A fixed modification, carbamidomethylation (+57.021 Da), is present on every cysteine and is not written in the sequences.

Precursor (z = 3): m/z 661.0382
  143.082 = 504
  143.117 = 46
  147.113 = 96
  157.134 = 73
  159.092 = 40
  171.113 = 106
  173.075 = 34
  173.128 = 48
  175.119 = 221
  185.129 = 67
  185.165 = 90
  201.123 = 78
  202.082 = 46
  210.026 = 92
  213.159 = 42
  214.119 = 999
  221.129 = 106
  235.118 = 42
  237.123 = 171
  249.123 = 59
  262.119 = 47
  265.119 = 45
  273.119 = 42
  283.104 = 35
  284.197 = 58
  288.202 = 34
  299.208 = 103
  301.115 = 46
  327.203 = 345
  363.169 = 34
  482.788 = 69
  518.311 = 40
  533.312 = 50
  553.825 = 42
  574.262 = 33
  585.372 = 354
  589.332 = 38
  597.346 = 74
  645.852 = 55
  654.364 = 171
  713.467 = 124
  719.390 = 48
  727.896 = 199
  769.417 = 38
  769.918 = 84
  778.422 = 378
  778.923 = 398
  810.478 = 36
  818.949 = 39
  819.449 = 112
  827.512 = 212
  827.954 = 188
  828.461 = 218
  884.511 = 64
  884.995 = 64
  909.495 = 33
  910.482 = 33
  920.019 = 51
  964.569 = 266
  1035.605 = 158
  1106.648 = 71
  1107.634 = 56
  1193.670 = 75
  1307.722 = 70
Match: [Carbamyl]-VALVTFNSAAHNKPSLIR
Chance of being right: 99%
Mods: carbamylation on the N-terminus | Elemental formula: C88H145N27O25 | Monoisotopic mass: 1980.0905 Da | Error: +1.1 ppm | Share of listed intensity explained: 84% | Protein match: Cullin-associated NEDD8-dissociated protein 1 (CAND1, Q86VP6) | Taxon: Homo sapiens | Residues whose order the peaks leave open: P14-L16
Peaks accounted for:
  214.119 b2
  143.082 b1
  778.923 y14^2 iso1
  778.422 y14^2
  585.372 y5
  327.203 b3
  964.569 y8
  175.119 y1
  828.461 y15^2 iso1
  827.512 y7
  727.896 y13^2
  827.954 y15^2
  654.364 y12^2
  1035.605 y9
  713.467 y6
  819.449 y15-NH3^2
  221.129 TF-CO internal
  299.208 a3
  185.165 LV-CO internal
  201.123 VT internal
  1193.670 y11
  597.346 y11^2
  157.134 AL-CO internal
  1106.648 y10
  1307.722 y12
  482.788 y8^2
  185.129 AL internal
  249.123 TF internal
  284.197 ALV internal
  645.852 y12-NH3^2
  920.019 y17^2
  719.390 y13-NH3^2
  173.128 VT-CO internal
  262.119 FN internal
  202.082 NS internal
  213.159 LV internal
  553.825 y10^2
  273.119 NSA internal
  518.311 y9^2
  818.949 y15-H2O^2
  769.417 y14-H2O^2
  810.478 y7-NH3
  363.169 TFN internal
  288.202 y2

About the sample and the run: Species: Homo sapiens. Experimental condition: material: lung tissue; clinical group: lung squamous cell carcinoma tumor; method: label-free LC-MS/MS, Q Exactive, basic reversed-phase fractionation; fraction: bRPLC fraction 06. Cleaved with trypsin. Ion dissociation was performed by HCD.